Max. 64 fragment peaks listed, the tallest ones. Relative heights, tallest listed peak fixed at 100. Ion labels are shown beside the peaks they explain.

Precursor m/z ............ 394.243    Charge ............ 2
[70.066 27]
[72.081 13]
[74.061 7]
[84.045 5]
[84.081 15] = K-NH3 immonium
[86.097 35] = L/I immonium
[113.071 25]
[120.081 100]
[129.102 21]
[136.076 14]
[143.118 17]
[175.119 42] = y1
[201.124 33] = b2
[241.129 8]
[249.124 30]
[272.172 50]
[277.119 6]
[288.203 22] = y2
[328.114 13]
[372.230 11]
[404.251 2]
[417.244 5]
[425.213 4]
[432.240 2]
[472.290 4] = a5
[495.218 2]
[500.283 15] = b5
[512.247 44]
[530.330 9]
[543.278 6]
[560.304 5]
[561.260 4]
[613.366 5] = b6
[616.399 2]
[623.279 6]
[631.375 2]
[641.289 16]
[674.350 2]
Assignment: SLGKNLR
Probability: 95%
Modifications: none
Monoisotopic mass: 786.4712 Da
Intensity explained: 27%
Bonds covered: 3 of 6
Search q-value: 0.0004
Protein match: DENN domain-containing protein 5B (Dennd5b, A2RSQ0)
Position in protein: 710-716
Organism: Mus musculus
Precursor neutral mass: 786.471 Da
Order taken from the database: S1-L2, G3-N5

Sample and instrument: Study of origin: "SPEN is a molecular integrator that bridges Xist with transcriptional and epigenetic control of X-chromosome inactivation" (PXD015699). Species sampled: Mus musculus. The digesting enzyme was trypsin. Fragment spectra were generated by HCD and measured on Q Exactive HF-X.